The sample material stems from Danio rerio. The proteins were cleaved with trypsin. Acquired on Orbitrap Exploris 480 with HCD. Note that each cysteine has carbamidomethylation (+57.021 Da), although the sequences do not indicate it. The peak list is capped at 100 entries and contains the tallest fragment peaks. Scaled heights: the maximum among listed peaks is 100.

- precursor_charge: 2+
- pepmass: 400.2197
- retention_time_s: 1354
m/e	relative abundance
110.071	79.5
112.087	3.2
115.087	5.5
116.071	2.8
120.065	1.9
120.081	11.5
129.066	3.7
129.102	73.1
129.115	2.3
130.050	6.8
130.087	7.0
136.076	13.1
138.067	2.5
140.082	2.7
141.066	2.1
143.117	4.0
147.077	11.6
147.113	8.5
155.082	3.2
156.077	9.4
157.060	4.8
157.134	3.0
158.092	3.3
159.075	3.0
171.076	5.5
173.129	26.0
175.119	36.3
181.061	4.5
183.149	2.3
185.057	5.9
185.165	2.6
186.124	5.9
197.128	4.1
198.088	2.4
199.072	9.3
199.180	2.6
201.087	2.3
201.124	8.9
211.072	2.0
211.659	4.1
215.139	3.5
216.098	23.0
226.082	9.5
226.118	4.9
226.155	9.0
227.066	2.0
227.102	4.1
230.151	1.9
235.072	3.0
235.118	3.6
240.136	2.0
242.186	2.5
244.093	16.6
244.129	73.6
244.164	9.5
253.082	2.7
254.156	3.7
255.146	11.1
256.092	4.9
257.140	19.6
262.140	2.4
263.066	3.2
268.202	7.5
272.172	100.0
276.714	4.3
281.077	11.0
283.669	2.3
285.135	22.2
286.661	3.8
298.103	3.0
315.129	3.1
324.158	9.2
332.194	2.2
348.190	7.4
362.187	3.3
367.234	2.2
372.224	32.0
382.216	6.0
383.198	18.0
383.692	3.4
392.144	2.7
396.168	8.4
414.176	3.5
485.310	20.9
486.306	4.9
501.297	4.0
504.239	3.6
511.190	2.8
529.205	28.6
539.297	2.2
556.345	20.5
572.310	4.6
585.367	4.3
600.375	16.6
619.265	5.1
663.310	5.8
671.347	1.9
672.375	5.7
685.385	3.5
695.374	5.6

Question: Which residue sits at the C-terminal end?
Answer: Glutamine, symbol Q.

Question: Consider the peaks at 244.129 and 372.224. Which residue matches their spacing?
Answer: The peaks are 128.095 apart, matching lysine (K) with residue mass 128.095.

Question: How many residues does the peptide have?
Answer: 7 residues.

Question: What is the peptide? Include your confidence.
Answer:
1. NEAIKPQ, very strong

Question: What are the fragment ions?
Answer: y1 at 147.08, y2 at 244.13, y3 at 372.22, y4 at 485.31, y5 at 556.35, y6 at 685.39, b2 at 244.09, b3 at 315.13, y1-H2O at 129.07, y1-NH3 at 130.05, y2-H2O at 226.12, y2-NH3 at 227.10, b2-H2O at 226.08, b2-NH3 at 227.07, b3-NH3 at 298.10, a2 at 216.10

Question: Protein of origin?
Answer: Aminopeptidase (anpepb.1, A4FUN4), residues 591 to 597.

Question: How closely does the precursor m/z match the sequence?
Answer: The m/z should be 400.2191 in theory, so the error is +1.6 ppm.

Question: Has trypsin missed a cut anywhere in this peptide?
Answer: No missed sites.